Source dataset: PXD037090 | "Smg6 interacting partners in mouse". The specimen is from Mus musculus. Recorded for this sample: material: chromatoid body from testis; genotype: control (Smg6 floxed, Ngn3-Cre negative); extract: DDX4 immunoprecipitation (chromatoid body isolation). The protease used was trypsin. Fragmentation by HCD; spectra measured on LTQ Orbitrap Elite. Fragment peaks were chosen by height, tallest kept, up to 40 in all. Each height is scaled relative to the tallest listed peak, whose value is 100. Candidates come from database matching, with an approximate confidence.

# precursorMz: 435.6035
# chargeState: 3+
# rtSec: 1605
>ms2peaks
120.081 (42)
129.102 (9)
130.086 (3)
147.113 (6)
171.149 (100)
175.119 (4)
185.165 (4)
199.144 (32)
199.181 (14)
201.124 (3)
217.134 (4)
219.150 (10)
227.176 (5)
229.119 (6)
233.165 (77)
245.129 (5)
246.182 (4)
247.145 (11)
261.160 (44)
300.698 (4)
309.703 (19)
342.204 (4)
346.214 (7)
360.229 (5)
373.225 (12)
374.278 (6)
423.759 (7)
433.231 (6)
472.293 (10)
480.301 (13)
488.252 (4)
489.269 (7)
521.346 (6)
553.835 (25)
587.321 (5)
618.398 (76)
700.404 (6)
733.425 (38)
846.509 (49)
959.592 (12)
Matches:
- VVFLIDPFKVK (near certain, 99%)
Calculated mass: 1303.7904 Da; Mass error: -1.3 ppm; Protein match: Steroid 17-alpha-hydroxylase/17,20 lyase (Cyp17a1, P27786); Position in protein: 481-491; Protein's organism: Mus musculus; Measured neutral mass: 1303.789 Da; Order not shown by the fragments: none
Interpreted peaks:
171.149 → a2
233.165 → internal-FL-CO
618.398 → y5
846.509 → y7
261.160 → internal-FL
120.081 → immonium F
733.425 → y6
199.144 → b2
553.835 → y9++
309.703 → y5++
199.181 → internal-LI-CO
480.301 → y8++
373.225 → internal-PFK
959.592 → y8
247.145 → internal-VF
219.150 → internal-VF-CO
472.293 → internal-PFKV
129.102 → y1-H2O
346.214 → b3
423.759 → y7++
489.269 → internal-FLID
229.119 → internal-ID
374.278 → y3
147.113 → y1
521.346 → y4
227.176 → internal-LI
245.129 → internal-PF
360.229 → internal-VFL
342.204 → internal-LID
246.182 → y2
488.252 → internal-DPFK
217.134 → internal-PF-CO
130.086 → y1-NH3
201.124 → internal-ID-CO